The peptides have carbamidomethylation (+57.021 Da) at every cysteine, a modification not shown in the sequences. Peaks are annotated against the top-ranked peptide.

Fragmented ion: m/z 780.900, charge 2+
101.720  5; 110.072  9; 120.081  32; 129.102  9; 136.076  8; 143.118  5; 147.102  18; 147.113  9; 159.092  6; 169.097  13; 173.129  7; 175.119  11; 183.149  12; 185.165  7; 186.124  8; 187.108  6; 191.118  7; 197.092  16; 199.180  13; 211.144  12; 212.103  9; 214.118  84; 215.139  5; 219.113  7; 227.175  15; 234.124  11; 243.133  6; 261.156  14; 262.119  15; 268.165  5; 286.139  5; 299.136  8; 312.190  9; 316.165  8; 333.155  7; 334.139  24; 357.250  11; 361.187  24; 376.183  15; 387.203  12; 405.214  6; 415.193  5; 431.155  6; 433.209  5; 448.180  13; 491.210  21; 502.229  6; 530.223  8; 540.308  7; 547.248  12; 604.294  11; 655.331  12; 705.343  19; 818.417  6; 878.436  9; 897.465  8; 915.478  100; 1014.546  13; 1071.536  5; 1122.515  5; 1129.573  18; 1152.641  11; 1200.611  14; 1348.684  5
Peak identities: y1 +K at 147.11, y3 +GG at 261.16, y4 +D at 376.18, y5 +D at 491.21, y6 +I at 604.29, y7 +T at 705.34, y9 +PL at 915.48, y10 +V at 1014.55, y11 +D at 1129.57, y12 +A at 1200.61, b2 +VN at 214.12, b3 +F at 361.19, b5 +AD at 547.25, y1-18 at 129.10, y2-17 at 187.11, y9-18 at 897.47, b2-17 at 197.09, b4-17 at 415.19, b5-17 at 530.22, a2 at 186.12, int. PL-28 at 183.15, int. FA-28 at 191.12, int. PL at 211.14, int. LT at 215.14, int. FA at 219.11, int. NF-28 at 234.12, int. NF at 262.12, int. ADV at 286.14, int. PLT at 312.19, int. NFA at 333.16, int. FAD at 334.14, int. FADV at 433.21, int. NFAD at 448.18, int. PLTIDD at 655.33, F immonium at 120.08
Assignment: VNFADVPLTIDDGGK
Assignment confidence: very high, 99%
Modifications: none; Molecular formula: C69H109N17O24; Protein's organism: Chlamydomonas reinhardtii

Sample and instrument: Organism: Chlamydomonas reinhardtii. Recorded for this sample: strain: 21gr (CC-1690, mt+); genotype: wild type; material: cilia. Proteins were proteolysed with trypsin. Spectra from Q Exactive HF, fragmentation method HCD.